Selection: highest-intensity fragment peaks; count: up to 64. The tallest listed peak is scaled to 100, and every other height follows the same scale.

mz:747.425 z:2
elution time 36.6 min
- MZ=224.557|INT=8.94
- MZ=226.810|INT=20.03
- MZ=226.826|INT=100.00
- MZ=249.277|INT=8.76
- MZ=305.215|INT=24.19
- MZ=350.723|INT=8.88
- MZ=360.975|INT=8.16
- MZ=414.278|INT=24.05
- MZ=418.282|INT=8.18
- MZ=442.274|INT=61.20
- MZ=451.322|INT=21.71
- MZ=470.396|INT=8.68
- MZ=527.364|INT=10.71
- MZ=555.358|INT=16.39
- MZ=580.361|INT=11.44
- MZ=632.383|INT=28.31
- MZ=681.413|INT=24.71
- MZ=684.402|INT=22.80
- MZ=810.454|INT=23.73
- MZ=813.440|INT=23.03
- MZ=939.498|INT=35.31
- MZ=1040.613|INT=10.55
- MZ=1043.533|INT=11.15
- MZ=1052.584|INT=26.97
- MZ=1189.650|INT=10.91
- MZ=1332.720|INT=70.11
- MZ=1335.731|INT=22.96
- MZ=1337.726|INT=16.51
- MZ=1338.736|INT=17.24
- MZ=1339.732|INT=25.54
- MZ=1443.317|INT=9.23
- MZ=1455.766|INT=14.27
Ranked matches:
- (+304.21)-HIEETEK(+304.21), probability 0.99
Formula: C53[13C]14H110N12[15N]4O21
Calculated mass: 1492.8383 Da
Explained intensity: 46%
Cleavages seen: 6 of 6
Source protein: Cation efflux system protein, AcrB/AcrD/AcrF family protein (Bd2226, Q6ML00)
Position in protein: 999-1005
Taxon: Bdellovibrio bacteriovorus
Measured neutral mass: 1492.835 Da
Fragment matches:
  451.322 y1
  580.361 y2
  681.413 y3
  810.454 y4
  939.498 y5
  1052.584 y6
  442.274 b1
  555.358 b2
  684.402 b3
  813.440 b4
  1043.533 b6
  414.278 a1
  527.364 a2
  305.215 cleaved tag

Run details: The biological source of the sample is Bdellovibrio bacteriovorus HD100. Recorded for this sample: strain: HD100 and K-12 MG1655; material: cell pellet; genotype: wild type; medium: Ca/HEPES buffer. Digested with trypsin. Instrument | Orbitrap Fusion Lumos.